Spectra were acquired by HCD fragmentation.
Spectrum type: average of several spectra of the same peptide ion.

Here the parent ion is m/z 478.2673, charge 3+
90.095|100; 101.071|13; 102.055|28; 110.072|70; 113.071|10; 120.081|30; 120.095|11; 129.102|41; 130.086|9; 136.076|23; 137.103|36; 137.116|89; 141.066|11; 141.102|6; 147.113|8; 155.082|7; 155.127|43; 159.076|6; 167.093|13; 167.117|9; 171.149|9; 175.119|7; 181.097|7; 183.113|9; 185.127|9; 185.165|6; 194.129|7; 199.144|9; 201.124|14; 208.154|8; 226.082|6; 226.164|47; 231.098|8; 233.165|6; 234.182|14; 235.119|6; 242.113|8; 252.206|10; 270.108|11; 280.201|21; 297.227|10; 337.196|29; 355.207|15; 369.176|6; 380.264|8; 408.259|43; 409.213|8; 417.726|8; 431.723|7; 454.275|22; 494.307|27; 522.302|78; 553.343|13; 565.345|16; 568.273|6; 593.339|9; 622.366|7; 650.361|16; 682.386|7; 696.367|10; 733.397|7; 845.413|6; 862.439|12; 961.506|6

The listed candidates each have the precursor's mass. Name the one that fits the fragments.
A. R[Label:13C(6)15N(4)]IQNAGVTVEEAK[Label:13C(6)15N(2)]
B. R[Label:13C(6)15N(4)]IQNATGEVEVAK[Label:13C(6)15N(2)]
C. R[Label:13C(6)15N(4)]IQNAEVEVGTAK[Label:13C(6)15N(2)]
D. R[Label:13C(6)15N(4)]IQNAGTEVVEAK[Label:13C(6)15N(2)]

Choice D (R[Label:13C(6)15N(4)]IQNAGTEVVEAK[Label:13C(6)15N(2)]). Match counts for b and y ions: 8 for A, 9 for B, 6 for C and 11 for D.

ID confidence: 99%
Fragment assignments: 137.116 = y(1)-H2O; 522.302 = b(4); 226.164 = y(2); 408.259 = b(3); 155.127 = y(1); 337.196 = y(3)-H2O; 102.055 = E immonium; 494.307 = a(4); 454.275 = y(4); 280.201 = b(2); 565.345 = a(5); 650.361 = b(6); 355.207 = y(3); 553.343 = y(5); 101.071 = Q immonium; 862.439 = b(8)-H2O; 252.206 = a(2); 593.339 = b(5); 380.264 = a(3); 208.154 = y(2)-H2O; 733.397 = b(7)-H2O; 622.366 = a(6); 431.723 = b(8)-H2O²⁺; 682.386 = y(6); 961.506 = b(9)-H2O